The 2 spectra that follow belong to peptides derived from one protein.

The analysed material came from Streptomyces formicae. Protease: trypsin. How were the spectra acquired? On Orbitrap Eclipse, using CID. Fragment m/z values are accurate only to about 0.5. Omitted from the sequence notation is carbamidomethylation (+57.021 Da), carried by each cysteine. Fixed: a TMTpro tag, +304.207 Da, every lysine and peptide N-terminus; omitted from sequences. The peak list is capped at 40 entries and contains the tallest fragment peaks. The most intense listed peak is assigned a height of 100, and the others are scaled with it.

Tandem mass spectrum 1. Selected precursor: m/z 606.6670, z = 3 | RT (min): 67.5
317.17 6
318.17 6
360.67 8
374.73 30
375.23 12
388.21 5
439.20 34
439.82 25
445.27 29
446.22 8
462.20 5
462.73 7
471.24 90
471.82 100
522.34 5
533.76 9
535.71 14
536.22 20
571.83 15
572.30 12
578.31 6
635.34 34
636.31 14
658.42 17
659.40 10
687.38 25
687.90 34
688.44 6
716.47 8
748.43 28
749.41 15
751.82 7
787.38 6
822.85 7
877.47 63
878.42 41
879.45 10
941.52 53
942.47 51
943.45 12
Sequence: CLGIEPSVNVGAAAR (confidence 0.99)
Marked peaks: y10^2 at 471.24; b5 at 877.47; y10 at 941.52; b5 M+1 at 878.42; b3 at 635.34; b5^2 at 439.20; b4^2 at 374.73; y5 at 445.27; b4 at 748.43; b10^2 at 687.38; y11^2 at 536.22; y7 at 658.42; b8-18^2 at 571.83; b4 M+1 at 749.41; b3 M+1 at 636.31; y5 M+1 at 446.22; b2 at 578.31; y3 at 317.17; b13^2 at 787.38; y4 at 388.21; b7-18^2 at 522.34

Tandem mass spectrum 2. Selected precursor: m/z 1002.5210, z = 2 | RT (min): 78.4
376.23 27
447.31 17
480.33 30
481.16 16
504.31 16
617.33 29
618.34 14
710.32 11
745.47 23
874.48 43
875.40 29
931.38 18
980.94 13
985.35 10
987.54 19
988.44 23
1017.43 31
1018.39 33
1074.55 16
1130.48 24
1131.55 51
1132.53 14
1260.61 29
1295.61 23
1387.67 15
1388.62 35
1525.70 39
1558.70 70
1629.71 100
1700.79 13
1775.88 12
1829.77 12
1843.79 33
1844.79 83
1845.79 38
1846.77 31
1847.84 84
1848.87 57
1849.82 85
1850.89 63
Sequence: AAGLQELSGYTEFSAR (confidence 0.99)
Marked peaks: b9 at 1131.55; b6 at 874.48; y9 at 1017.43; y4 at 480.33; b6 M+1 at 875.40; b4 at 617.33; b1 at 376.23; y10 at 1130.48; b5 at 745.47; b7 at 987.54; b2 at 447.31; b8 at 1074.55; b3 at 504.31; y12 at 1387.67; b4 M+1 at 618.34; b9 M+1 at 1132.53; b15 at 1829.77; y6 at 710.32

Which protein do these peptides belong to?
Methyltransferase, putative (KY5_0156c, A0A291Q106).

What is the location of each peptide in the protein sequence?
CLGIEPSVNVGAAAR (125-139), AAGLQELSGYTEFSAR (279-294).

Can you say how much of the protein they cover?
7% (31 of 420 residues).